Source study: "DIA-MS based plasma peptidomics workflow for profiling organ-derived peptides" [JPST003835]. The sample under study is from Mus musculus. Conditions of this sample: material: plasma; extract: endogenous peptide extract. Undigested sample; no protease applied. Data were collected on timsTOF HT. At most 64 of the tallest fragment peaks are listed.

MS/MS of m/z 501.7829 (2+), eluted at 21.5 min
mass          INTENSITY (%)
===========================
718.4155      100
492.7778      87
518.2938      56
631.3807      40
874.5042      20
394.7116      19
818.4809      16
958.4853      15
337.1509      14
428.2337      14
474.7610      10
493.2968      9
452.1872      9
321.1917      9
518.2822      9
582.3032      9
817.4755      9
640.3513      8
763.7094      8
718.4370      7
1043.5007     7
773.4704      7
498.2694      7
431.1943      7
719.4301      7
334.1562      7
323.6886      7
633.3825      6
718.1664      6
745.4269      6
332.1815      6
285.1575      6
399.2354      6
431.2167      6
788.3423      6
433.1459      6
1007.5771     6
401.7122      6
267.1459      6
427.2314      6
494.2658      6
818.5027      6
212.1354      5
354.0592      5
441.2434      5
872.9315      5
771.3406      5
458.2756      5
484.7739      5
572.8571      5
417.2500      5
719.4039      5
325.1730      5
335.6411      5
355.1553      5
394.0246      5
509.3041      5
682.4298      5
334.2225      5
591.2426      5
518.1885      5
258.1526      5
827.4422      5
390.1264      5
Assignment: QGVSITREL, very high
PTMs: none
Chemical formula: C42H75N13O15
Monoisotopic mass: 1001.5506 Da
Precursor mass error: +0.7 ppm
Bond coverage: 6 of 8
From protein: Interleukin-1 receptor-associated kinase-like 2 (Irak2, Q8CFA1)
Species: Mus musculus
Measured neutral mass: 1001.551 Da
Residues whose order the peaks leave open: R7-L9
Ion assignments: 417.2500: y3, 518.2938: y4, 631.3807: y5, 718.4155: y6, 817.4755: y7, 874.5042: y8, 285.1575: b3, 399.2354: y3-H2O, 267.1459: b3-H2O, 427.2314: b8-H2O^2, 492.7778: parent-H2O^2, 458.2756: internal-SITR